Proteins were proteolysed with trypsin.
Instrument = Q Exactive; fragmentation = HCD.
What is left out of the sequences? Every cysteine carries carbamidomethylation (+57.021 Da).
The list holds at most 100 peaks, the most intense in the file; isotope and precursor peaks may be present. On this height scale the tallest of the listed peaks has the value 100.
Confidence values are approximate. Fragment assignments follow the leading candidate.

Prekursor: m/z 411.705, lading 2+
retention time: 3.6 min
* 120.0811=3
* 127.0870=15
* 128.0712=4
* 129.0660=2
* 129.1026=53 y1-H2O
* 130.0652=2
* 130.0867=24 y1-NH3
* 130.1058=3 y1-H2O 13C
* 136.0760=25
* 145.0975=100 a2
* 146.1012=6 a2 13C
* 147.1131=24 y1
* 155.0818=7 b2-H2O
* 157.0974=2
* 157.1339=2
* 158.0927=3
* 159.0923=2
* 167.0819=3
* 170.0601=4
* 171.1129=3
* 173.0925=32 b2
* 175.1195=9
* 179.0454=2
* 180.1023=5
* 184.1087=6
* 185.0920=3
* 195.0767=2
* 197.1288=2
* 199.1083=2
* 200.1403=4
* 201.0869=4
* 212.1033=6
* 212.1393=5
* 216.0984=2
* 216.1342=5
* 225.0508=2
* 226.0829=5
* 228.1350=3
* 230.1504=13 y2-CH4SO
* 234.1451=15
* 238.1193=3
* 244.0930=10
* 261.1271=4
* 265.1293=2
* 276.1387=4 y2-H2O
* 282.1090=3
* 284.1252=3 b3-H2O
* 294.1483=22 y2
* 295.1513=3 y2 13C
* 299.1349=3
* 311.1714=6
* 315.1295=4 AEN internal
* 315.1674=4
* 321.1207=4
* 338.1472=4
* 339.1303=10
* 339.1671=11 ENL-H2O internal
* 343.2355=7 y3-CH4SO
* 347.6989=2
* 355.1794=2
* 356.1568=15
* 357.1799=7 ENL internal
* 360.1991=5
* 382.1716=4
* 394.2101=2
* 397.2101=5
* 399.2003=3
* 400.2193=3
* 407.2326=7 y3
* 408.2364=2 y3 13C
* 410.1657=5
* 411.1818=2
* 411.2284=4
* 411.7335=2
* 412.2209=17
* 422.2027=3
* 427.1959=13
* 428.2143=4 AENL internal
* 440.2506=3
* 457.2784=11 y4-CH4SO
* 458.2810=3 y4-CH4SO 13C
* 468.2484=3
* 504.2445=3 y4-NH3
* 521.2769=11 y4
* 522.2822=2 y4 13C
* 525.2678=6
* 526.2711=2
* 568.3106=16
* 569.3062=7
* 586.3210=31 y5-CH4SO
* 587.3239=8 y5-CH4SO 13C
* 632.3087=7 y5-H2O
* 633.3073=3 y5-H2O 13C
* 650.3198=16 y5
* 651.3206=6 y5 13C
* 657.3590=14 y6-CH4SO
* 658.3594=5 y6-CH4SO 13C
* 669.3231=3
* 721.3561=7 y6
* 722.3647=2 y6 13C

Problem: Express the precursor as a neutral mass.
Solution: 821.395 Da [(m/z − 1.00728) × 2].

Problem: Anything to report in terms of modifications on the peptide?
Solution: Yes, record oxidation on M6.

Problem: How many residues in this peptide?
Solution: 7 amino acid residues.

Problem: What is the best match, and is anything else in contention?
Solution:
#1 TAENLM(ox)K (almost certain, 99%)

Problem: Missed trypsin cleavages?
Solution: No.

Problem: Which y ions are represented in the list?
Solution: y1, y2, y3, y4, y5 and y6.